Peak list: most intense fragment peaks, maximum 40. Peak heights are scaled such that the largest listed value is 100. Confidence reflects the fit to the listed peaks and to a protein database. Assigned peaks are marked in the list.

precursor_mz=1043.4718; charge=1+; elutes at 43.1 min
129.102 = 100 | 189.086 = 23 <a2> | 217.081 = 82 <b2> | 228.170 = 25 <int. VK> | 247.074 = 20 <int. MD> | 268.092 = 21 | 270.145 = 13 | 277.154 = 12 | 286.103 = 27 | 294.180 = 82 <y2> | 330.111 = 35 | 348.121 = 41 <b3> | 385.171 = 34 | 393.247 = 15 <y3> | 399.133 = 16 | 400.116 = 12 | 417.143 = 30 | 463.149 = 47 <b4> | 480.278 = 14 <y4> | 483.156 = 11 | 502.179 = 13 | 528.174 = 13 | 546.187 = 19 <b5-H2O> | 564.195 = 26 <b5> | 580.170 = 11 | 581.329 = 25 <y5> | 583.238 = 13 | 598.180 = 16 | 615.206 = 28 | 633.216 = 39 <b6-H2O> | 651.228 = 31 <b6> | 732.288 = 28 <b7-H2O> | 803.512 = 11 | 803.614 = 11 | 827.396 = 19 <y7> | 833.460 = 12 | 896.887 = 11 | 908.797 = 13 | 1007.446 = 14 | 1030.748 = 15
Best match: SEMDTSVKF (0.99)
Modifications: none | Elemental formula: C44H70N10O17S | Theoretical neutral mass: 1042.4641 Da | Precursor error: +0.4 ppm | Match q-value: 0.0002 | Taxon: Homo sapiens

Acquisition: Origin (species): Homo sapiens. Conditions of this sample: strain: C8166; material: T cell line cells; treatment: HIV-1 IIIB infection; extract: HLA class I-bound peptides (W6/32 immunoprecipitation). The experiment did not involve protease digestion of the sample. Mass spectrometer: Orbitrap Fusion Lumos.